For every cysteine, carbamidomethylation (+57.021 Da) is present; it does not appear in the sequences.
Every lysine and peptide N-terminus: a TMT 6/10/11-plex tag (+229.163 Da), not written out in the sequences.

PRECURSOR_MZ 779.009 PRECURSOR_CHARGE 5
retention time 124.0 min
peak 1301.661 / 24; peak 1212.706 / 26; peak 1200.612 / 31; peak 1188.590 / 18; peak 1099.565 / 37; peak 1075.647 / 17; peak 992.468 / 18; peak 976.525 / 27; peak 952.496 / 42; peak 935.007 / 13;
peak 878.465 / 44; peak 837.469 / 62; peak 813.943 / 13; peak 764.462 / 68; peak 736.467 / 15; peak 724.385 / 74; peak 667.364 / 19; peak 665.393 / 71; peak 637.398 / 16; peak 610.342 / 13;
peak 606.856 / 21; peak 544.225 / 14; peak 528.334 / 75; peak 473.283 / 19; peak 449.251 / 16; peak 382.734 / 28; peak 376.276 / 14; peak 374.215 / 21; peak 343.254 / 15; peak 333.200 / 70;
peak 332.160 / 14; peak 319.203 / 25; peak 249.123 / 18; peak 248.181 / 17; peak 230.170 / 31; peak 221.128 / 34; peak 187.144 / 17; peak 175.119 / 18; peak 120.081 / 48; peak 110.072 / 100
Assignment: LGQHVPTLHPTSEELTIAGMTFTTFDLGGHVQAR
Confidence: 99%
Also possible: none
Elemental formula: C170[13C]4H273N46[15N]O52S | Matched intensity: 92% | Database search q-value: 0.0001 | Species: Homo sapiens | Residues the ladder does not order: G2-Q3, P6-L8, P10-E13, T16-F22, Q32-A33
Peak annotations: 175.119 (y1+), 374.215 (y3+), 473.283 (y4+), 610.342 (y5+), 667.364 (y6+), 724.385 (y7+), 837.469 (y8+), 952.496 (y9+), 1099.565 (y10+), 1200.612 (y11+), 1301.661 (y12+), 343.254 (b1+), 528.334 (b3+), 665.393 (b4+), 333.200 (b4++), 764.462 (b5+), 382.734 (b5++), 1075.647 (b8+), 1212.706 (b9+), 606.856 (b9++), 813.943 (b13++), 878.465 (b14++), 935.007 (b15++), 1188.590 (y22-H2O++), 976.525 (b16-H2O++), 637.398 (a4+), 736.467 (a5+), 221.128 (int. TF-CO), 249.123 (int. TF), 449.251 (int. PTLH), 544.225 (int. PTSEE), 110.072 (Imm-H), 120.081 (Imm-F), 230.170 (tag ion)

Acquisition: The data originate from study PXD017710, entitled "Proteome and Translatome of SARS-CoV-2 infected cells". The sample originates from Homo sapiens. Recorded for this sample: run type: fraction series; material: cells; fraction: 8. Proteolysis: trypsin. MS2 spectra: HCD, acquired on Q Exactive HF.